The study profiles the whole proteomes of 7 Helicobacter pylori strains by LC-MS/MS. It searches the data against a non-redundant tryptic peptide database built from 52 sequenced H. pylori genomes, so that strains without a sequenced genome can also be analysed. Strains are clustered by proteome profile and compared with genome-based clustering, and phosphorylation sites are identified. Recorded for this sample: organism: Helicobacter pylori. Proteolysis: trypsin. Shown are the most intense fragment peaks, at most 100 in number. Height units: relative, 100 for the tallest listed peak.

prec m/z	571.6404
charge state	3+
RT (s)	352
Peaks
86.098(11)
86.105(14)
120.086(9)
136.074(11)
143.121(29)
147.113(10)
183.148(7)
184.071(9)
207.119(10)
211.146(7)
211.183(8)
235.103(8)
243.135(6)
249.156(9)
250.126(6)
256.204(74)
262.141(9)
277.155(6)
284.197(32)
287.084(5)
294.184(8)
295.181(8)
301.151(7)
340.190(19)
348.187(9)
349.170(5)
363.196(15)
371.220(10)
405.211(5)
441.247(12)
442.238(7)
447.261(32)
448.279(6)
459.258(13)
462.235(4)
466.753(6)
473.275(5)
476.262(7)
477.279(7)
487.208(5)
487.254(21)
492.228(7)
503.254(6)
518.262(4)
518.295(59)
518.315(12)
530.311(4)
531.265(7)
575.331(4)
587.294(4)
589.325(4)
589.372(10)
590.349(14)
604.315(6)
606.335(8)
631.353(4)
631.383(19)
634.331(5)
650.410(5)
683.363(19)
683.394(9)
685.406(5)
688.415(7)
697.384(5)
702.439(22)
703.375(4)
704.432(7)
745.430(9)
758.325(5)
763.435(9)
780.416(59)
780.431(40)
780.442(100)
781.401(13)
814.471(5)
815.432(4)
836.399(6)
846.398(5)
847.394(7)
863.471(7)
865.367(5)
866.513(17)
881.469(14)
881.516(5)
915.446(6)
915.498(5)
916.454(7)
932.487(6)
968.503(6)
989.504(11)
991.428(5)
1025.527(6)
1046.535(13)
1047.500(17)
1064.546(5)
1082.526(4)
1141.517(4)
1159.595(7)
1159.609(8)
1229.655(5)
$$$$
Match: [Carbamidomethyl]-LLYAIGGSTPLEFFK
How sure: 70%
Other possibilities: nothing close
Observed mass: 1711.899 Da
Identified fragments: 147.113 -> y1, 294.184 -> y2, 441.247 -> y3, 683.363 -> y5, 780.431 -> y6, 881.469 -> y7, 968.503 -> y8, 1025.527 -> y9, 284.197 -> b2, 447.261 -> b3, 518.295 -> b4, 631.383 -> b5, 688.415 -> b6, 745.430 -> b7, 277.155 -> y2-NH3, 863.471 -> y7-H2O, 1064.546 -> y10-H2O, 589.325 -> y11-H2O++, 915.498 -> b9-H2O, 143.121 -> a1, 256.204 -> a2, 340.190 -> int. PLE, 405.211 -> int. YAIG, 487.254 -> int. PLEF, 86.098 -> immonium L/I, 136.074 -> immonium Y